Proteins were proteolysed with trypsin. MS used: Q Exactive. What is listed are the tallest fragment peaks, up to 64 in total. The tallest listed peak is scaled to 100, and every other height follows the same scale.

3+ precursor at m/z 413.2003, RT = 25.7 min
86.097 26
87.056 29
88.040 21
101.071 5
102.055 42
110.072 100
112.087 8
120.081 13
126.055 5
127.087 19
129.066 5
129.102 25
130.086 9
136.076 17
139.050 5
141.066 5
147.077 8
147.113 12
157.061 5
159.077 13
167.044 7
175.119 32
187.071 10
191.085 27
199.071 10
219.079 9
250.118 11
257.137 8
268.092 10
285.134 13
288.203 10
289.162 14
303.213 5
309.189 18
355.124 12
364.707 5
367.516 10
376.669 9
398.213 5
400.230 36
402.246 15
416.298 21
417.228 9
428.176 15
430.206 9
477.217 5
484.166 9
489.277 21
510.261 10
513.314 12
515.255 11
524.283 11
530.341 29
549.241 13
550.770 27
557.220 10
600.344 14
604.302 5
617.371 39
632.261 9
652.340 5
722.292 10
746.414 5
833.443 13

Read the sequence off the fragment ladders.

Charge 3+ and m/z 413.2003 put the neutral mass of the precursor at 1236.579 Da.

Start at 19.018 (water plus a proton) and follow the y series from the C-terminus:
y1 147.113: +128.095 = K
y2 303.213: +156.100 = R
y3 416.298: +113.085 = L/I
y4 530.341: +114.043 = N
y5 617.371: +87.030 = S
y6 746.414: +129.043 = E
y7 833.443: +87.029 = S
Gap from the last y ion to MH+: 404.14 = a gap (residues unknown)

These steps get as far as [404.14]SESNLRK, leaving the gaps open. Mass does not tell L from I, so L stands for either.

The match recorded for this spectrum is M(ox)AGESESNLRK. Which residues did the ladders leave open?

Gap 404.14 -> M(ox)AGE (404.137)
Total: 1236.577 Da calculated, 1236.579 Da from the precursor.

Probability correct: 99%
Annotated peaks:
102.055  immonium E
617.371  y5
530.341  y4
87.056  immonium N
191.085  a2
86.097  immonium L/I
129.102  y1-H2O
416.298  y3
309.189  y5(2+)
428.176  b5-CH4SO
600.344  y5-NH3
833.443  y7
513.314  y4-NH3
147.113  y1
510.261  y9(2+)
557.220  b6-CH4SO
417.228  y7(2+)
219.079  b2
130.086  y1-NH3
112.087  immonium R-NH3
364.707  y6-H2O(2+)
746.414  y6
303.213  y2